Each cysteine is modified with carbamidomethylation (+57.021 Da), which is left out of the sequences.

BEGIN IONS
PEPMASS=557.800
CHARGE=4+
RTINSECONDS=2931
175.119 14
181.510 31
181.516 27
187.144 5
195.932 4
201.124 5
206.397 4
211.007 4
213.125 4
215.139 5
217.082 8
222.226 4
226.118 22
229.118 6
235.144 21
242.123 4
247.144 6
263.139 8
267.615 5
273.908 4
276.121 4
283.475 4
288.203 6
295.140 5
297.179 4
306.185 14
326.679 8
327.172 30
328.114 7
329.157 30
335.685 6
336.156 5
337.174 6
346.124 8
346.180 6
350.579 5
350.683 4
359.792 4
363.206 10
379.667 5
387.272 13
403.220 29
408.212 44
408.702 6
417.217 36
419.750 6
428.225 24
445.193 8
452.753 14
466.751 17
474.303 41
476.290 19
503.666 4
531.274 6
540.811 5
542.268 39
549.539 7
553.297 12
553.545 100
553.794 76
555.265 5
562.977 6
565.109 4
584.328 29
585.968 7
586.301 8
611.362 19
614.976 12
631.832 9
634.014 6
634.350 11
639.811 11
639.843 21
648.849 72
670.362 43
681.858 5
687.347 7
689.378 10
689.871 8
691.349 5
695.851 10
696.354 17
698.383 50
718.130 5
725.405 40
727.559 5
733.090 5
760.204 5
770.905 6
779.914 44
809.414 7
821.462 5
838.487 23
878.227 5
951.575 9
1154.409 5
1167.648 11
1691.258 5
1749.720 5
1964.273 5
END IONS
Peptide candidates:
1) RGDVNKYVESEILNHSVLR (very high, 99%)
Mods: none; Formula: C96H158N30O31; Share of listed intensity explained: 74%; Bonds covered: 16 of 18; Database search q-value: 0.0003; Protein match: Protein kinase domain-containing protein (CHLRE_11g481000v5, A0A2K3D8P8); Taxon: Chlamydomonas reinhardtii; Observed mass: 2227.171 Da
Annotated peaks: 553.545: precursor-NH3++++ | 553.794: precursor-NH3++++ isotope | 648.849: y11++ | 698.383: y12++ | 779.914: y13++ | 408.212: b7-H2O++ | 670.362: b6 | 474.303: y4 | 725.405: y6 | 542.268: b5 | 417.217: b7++ | 327.172: b6-NH3++ | 329.157: b3 | 584.328: y10++ | 428.225: b4 | 838.487: y7 | 639.843: y11-H2O++ | 235.144: internal YV-CO | 476.290: y8++ | 611.362: y5 | 466.751: b8++ | 306.185: y5++ | 175.119: y1 | 387.272: y3 | 553.297: precursor-H2O++++ | 1167.648: y10 | 634.350: y16+++ isotope | 689.378: y12-H2O++ | 695.851: b12++ | 363.206: y6++ | 951.575: y8 | 217.082: internal ES | 326.679: b6-H2O++ | 445.193: internal VESE | 346.124: internal ESE | 263.139: internal YV | 689.871: y12-NH3++ | 328.114: internal ESE-H2O | 809.414: b14++ | 634.014: y16+++ | 288.203: y2 | 531.274: b9++ | 335.685: b6++ | 408.702: b7-NH3++ | 562.977: y14+++ | 229.118: internal VE | 419.750: y7++ | 770.905: y13-H2O++ | 821.462: y7-NH3 | 540.811: y9++ | 201.124: internal VE-CO | 297.179: y5-H2O++

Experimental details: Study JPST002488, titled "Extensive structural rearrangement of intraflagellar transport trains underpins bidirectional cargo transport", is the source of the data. The sample material stems from Chlamydomonas reinhardtii. Sample details: strain: CC-4422 (dhc1b-3, mt+); genotype: dhc1b-3 temperature-sensitive dynein-2 heavy chain mutant; material: cilia; treatment: 34 °C for 10 hours, in situ DSSO cross-linking; medium: Tris-acetate-phosphate (TAP); extract: DSSO cross-linked peptides, size exclusion chromatography fraction; fraction: SEC B12. The sample was digested using trypsin. Instrument for these spectra: Orbitrap Eclipse.